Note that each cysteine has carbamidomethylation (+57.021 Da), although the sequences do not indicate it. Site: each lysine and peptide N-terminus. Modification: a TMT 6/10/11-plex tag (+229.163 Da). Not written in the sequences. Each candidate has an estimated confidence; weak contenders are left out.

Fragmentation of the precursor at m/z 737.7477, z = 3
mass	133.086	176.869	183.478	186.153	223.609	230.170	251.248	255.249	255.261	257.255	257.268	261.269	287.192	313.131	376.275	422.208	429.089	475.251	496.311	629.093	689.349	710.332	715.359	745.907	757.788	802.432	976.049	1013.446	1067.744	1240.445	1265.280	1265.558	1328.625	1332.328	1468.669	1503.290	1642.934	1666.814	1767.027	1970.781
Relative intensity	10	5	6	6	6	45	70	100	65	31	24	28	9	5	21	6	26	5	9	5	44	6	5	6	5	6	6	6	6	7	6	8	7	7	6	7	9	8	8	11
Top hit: GMGVDLAAFEEEKK (good)
Calculated monoisotopic mass: 2210.2225 Da | Precursor error: -0.6 ppm | Share of listed intensity explained: 21% | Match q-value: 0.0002 | Source protein: Alanine--tRNA ligase (AARS, A0A3Q2FR60) | Position in protein: 282-295 | Precursor neutral mass: 2210.221 Da
Assignments: 376.275 y1 +K | 496.311 y4^2+ +EEK | 287.192 b1 +G | 475.251 b3 +MG | 689.349 b5 +VD | 802.432 b6 +L | 230.170 whole tag

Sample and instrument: Sample origin: Cyprinodon variegatus. The sample: run type: fraction series; material: liver; sex: male; TMT mix: 5 ethinyl estradiol 100 ng/L pools and 5 solvent control (DMSO) pools; time: 7 days exposure. Proteolysis: trypsin. Data acquired on LTQ Orbitrap Elite.